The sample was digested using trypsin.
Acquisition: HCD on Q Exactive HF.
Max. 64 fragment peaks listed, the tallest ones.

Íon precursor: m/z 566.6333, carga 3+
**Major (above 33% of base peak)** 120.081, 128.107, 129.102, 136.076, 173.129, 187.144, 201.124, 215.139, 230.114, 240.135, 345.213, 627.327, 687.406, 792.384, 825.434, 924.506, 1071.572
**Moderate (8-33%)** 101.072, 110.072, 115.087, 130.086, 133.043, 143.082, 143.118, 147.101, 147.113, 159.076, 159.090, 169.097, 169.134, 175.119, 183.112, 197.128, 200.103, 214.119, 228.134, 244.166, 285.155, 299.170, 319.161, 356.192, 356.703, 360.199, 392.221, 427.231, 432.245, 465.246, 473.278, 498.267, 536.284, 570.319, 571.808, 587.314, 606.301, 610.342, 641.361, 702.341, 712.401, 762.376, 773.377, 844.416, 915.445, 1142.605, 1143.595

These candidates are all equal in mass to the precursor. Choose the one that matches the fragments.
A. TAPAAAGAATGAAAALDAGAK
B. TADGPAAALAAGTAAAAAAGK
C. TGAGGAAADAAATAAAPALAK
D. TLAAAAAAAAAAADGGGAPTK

Candidate D.

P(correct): 99%
Annotation: 129.102 [y1-H2O], 130.086 [y1-NH3], 147.113 [y1], 187.144 [a2], 197.128 [b2-H2O], 214.119 [internal AAA], 215.139 [b2], 228.134 [y5-H2O²⁺], 285.155 [y7-H2O²⁺], 345.213 [y3], 570.319 [b7], 587.314 [y7], 641.361 [b8], 702.341 [y8], 712.401 [b9], 773.377 [y9], 844.416 [y10], 915.445 [y11]